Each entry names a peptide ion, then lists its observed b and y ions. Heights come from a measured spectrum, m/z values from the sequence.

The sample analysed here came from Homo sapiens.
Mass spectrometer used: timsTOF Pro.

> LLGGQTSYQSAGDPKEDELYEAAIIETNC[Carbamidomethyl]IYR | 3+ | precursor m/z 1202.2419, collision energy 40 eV
611.30	676	y4
826.39	392	y6
955.43	333	y7
1051.49	637	y17^2+
1068.51	578	y8
1177.05	999	b22^2+
1221.58	911	y20^2+
1252.64	764	y10

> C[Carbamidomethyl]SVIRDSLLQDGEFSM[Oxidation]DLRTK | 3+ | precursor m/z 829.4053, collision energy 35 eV
347.14	816	b3
507.26	764	y8^2+
517.35	313	y4
522.78	823	b9^2+
571.78	594	y9^2+
600.29	823	y10^2+
616.32	353	b5
632.37	392	y5
672.83	679	b12^2+
721.83	59	y12^2+
737.35	464	b13^2+
779.41	673	y6
818.38	496	b7
854.40	823	b15^2+
866.44	157	y7
931.47	999	b8
1013.51	366	y8
1014.00	627	y17^2+
1044.55	72	b9
1172.61	333	b10
1287.64	340	b11
1314.60	248	y11
1344.66	444	b12

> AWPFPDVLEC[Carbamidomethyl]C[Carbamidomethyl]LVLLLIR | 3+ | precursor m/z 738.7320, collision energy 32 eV
514.37	999	y4
627.46	999	y5
726.52	871	y6
813.39	755	b7
839.61	523	y7
856.98	779	y14^2+
930.51	964	y15^2+
979.04	732	y16^2+
999.64	465	y8

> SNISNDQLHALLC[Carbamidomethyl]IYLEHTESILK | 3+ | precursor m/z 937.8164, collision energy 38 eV
315.17	999	b3
402.20	427	b4
460.31	54	y4
616.83	488	y10^2+
631.27	716	b6
690.40	470	y6
733.86	777	b13^2+
753.39	704	y12^2+
759.33	686	b7
790.40	475	b14^2+
827.46	217	y7
956.50	319	y8
1061.52	806	b18^2+
1249.14	265	y21^2+

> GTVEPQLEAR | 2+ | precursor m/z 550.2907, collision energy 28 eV
246.16	59	y2
258.14	96	b3
375.20	43	y3
387.19	110	b4
484.24	13	b5
488.28	89	y4
612.30	28	b6
616.34	96	y5
713.39	999	y6
725.38	22	b7
842.44	180	y7
854.43	23	b8
941.51	29	y8

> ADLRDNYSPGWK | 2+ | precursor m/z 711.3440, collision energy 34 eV
487.27	752	y4
574.30	999	y5
685.33	799	b6
848.39	787	b7
935.42	576	b8